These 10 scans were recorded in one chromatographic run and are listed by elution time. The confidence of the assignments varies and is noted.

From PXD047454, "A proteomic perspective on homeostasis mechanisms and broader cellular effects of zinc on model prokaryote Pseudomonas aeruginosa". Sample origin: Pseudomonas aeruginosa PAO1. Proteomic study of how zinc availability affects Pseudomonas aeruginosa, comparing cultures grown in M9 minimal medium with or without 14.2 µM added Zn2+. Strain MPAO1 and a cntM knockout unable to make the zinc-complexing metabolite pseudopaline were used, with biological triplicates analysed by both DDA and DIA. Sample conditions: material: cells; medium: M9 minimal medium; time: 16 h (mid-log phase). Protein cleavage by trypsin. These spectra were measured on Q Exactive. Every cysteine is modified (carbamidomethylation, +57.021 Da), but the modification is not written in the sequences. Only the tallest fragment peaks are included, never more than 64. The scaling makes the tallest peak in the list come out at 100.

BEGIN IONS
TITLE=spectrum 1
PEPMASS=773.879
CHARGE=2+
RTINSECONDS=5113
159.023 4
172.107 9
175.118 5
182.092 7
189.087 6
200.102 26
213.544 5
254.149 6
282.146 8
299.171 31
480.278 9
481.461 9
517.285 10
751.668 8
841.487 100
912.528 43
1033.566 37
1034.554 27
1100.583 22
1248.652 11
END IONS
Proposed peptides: {"TSEEGMAPLSGAAVAR": 0.90}
PTMs: none
Protein match: endopeptidase La (PA4576, Q9HVK8)
Interpreted peaks: y9 = 841.49, y10 = 912.53, y12 = 1100.58, b2 = 189.09, y1 = 175.12
Another precursor seems to contribute: QAVTNPQNTLYAVK (2+), giving b2 = 200.10, b3 = 299.17, y4 = 480.28, y9 = 1033.57, y11 = 1248.65

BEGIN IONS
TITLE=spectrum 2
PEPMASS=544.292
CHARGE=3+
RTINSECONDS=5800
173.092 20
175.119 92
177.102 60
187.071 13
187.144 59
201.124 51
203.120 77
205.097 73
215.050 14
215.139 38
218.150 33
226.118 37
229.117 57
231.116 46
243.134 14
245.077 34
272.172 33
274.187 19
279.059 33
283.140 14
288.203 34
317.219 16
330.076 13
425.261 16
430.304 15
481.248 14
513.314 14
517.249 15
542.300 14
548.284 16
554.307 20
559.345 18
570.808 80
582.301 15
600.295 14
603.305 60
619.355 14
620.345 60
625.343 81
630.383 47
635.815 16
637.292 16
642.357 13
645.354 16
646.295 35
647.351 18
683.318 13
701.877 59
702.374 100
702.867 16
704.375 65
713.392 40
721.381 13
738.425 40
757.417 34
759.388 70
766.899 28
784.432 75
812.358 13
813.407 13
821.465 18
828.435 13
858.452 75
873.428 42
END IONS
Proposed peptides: {"RVEYVGPQVGEELR": 0.98}
PTMs: none
Protein match: Protein translocase subunit SecF (secF, Q9HXI2)
Interpreted peaks: y6 = 702.37, y1 = 175.12, b6 = 704.38, y5 = 603.31, y2 = 288.20, b5 = 647.35, b4 = 548.28, a5 = 619.36, y10++ = 542.30, y7-NH3 = 813.41
Another precursor seems to contribute: GFVAAELQPR (2+), giving b2 = 205.10, y2 = 272.17, y4 = 513.31, y5 = 642.36, y6 = 713.39, y7 = 784.43

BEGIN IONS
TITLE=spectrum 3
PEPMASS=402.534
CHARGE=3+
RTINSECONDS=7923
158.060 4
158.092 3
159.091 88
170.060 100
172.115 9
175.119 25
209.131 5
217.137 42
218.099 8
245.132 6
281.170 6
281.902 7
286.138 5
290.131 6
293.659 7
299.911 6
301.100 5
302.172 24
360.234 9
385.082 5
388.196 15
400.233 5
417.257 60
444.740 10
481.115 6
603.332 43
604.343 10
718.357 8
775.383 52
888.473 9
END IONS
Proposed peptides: {"WMLGDWGGKR": 0.99}
PTMs: none
Interpreted peaks: imm(W) = 159.09, y4 = 417.26, y7 = 775.38, y5 = 603.33, internal ML-CO = 217.14, y1 = 175.12, y5++ = 302.17, y7++ = 388.20, y8++ = 444.74, y3 = 360.23, y8 = 888.47, y6 = 718.36, y5-NH3++ = 293.66, a2 = 290.13, internal ML = 245.13, internal LGD = 286.14, y4-NH3 = 400.23, y4++ = 209.13, y1-NH3 = 158.09

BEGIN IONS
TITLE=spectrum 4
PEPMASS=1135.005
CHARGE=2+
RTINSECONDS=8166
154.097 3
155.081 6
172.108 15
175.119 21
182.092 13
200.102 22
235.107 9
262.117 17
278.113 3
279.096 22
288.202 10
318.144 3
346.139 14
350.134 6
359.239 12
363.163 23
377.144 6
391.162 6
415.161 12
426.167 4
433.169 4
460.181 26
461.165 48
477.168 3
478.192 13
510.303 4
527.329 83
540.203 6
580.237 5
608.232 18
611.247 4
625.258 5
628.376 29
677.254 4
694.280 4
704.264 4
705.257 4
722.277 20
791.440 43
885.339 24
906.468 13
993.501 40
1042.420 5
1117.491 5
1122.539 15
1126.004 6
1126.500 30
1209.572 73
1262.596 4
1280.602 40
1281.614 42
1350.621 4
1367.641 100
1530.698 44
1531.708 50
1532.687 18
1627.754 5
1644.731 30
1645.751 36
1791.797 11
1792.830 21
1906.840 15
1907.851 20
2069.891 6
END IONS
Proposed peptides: {"QAYDFNYSASESDYTPAALR": 0.99}
PTMs: none
Protein match: Uncharacterized protein PA3922 (PA3922, Q9HX91)
Interpreted peaks: y13 = 1367.64, y5 = 527.33, y11 = 1209.57, y14 isotope = 1531.71, b4-NH3 = 461.17, y14 = 1530.70, y7 = 791.44, y12 isotope = 1281.61, y9 = 993.50, y12 = 1280.60, y15 = 1644.73, precursor-NH3++ = 1126.50, y6 = 628.38, b4-H2O = 460.18, b7-NH3 = 885.34, b3 = 363.16, internal YD = 279.10, b2 = 200.10, y1 = 175.12, b6-NH3 = 722.28, y17 isotope = 1907.85, b5-NH3 = 608.23, internal FN = 262.12, a2 = 172.11, y17 = 1906.84, y10 = 1122.54, b3-NH3 = 346.14, b2-H2O = 182.09, y8 = 906.47, b4 = 478.19, y3 = 359.24, y2 = 288.20, internal AY = 235.11, internal AYD = 350.13, internal DFN = 377.14, y18 = 2069.89, precursor-H2O++ = 1126.00, b5 = 625.26, b9-H2O = 1042.42, y12-H2O = 1262.60, y5-NH3 = 510.30, y13-NH3 = 1350.62, internal YDF = 426.17, internal NY = 278.11

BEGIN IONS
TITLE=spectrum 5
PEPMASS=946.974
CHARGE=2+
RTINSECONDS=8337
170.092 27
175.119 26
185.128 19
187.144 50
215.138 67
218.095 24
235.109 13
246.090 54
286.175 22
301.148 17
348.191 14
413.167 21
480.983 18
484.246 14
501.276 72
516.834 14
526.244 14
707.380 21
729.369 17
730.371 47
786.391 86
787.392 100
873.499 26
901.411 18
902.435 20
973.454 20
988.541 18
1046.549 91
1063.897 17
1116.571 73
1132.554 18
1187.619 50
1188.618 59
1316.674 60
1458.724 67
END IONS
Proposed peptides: {"TLAYQEAGADGICLVGVR": 0.90}
PTMs: only the fixed ones
Protein match: Oxaloacetate decarboxylase (PA4872, Q9HUU1)
Interpreted peaks: y11 = 1116.57, b2 = 215.14, y13 = 1316.67, y12 isotope = 1188.62, a2 = 187.14, y12 = 1187.62, y8 = 873.50, y1 = 175.12, b3 = 286.18, internal LAY = 348.19

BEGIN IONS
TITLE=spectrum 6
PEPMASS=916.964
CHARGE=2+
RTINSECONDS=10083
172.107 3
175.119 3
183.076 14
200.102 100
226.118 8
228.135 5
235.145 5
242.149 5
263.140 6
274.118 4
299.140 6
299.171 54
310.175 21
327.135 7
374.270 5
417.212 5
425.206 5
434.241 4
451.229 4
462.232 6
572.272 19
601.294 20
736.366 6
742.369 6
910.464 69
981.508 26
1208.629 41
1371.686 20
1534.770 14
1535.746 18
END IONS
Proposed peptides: {"AQVYYGGLAPAGLFDYK": 0.99}
PTMs: none
Protein match: Ferric aerobactin receptor (PA4675, Q9HVC0)
Interpreted peaks: b2 = 200.10, y8 = 910.46, b3 = 299.17, y12 = 1208.63, y9 = 981.51, y2 = 310.18, internal PAGLFD = 601.29, y13 = 1371.69, y4 = 572.27, b2-NH3 = 183.08, y14 = 1534.77, internal PAG = 226.12, internal YY = 327.14, internal YY-CO = 299.14, b4 = 462.23, y6 = 742.37, internal VY = 263.14, internal GLA = 242.15, internal VY-CO = 235.15, internal QV = 228.14, y3 = 425.21, a4 = 434.24, a2 = 172.11

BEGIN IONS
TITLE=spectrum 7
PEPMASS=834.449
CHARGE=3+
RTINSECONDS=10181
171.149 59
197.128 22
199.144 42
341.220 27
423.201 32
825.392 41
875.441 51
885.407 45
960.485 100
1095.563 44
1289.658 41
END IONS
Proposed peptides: {"VVITGLGIVSCLGNDKDTVSANLR": 0.60, "anything else": 0.40}
Interpreted peaks: a2 = 171.15, y8 = 875.44, y21++ = 1095.56, b2 = 199.14, y15++ = 825.39, y12 = 1289.66, internal GLGI = 341.22

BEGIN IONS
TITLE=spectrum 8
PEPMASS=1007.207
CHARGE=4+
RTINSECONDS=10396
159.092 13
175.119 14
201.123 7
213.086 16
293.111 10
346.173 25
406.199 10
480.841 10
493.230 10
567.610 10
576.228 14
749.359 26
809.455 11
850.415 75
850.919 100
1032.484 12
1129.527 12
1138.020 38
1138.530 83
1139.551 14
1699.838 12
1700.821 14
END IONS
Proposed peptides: {"VTYEPNSFNQWQEQPDFSEPPLSLEGAADHWNHR": 0.60, "anything else": 0.40}
Interpreted peaks: y15++ isotope = 850.92, y20++ isotope = 1138.53, y15++ = 850.42, y20++ = 1138.02, y5 = 749.36, b3-H2O = 346.17, internal PD = 213.09, internal PDFSE = 576.23, y1 = 175.12, imm(W) = 159.09, y20-NH3++ = 1129.53, y15 = 1699.84, internal YE = 293.11, b4 = 493.23, b2 = 201.12

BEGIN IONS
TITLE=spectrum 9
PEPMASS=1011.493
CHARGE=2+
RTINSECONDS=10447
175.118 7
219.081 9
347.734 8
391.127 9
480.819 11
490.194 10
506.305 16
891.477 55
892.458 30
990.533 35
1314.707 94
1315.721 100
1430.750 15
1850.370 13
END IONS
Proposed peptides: {"MSVGM(+15.99)ADPNLVAQGEALFR": 0.70, "M(+15.99)SVGMADPNLVAQGEALFR": 0.20}
Same sequence; the site is what is uncertain.
Protein match: Cytochrome c4 (cc4, P00106)
Interpreted peaks (best match): y12 isotope = 1315.72, y12 = 1314.71, y8 = 891.48, y9 = 990.53, y4 = 506.31, b2 = 219.08, internal GM(+15.99)AD = 391.13, y1 = 175.12

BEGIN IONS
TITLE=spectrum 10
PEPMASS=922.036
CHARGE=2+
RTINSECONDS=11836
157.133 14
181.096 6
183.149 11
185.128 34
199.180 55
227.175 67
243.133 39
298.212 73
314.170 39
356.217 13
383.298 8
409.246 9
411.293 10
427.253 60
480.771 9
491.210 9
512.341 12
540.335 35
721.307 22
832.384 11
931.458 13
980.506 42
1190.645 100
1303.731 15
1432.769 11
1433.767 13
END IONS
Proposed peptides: {"LIALELPLPTYEMVLK": 0.90}
PTMs: none
Protein match: Glycine--tRNA ligase alpha subunit (glyQ, Q9I7B7)
Interpreted peaks: y10 = 1190.65, b3 = 298.21, b2 = 227.18, internal IALE = 427.25, a2 = 199.18, y8 = 980.51, internal ALE = 314.17, internal LE = 243.13, b5 = 540.34, internal IA = 185.13, y11 = 1303.73, internal IA-CO = 157.13, internal LEL = 356.22, y12 isotope = 1433.77, a5 = 512.34, y12 = 1432.77, b4 = 411.29, internal PLPT = 409.25, internal PTYE = 491.21, a4 = 383.30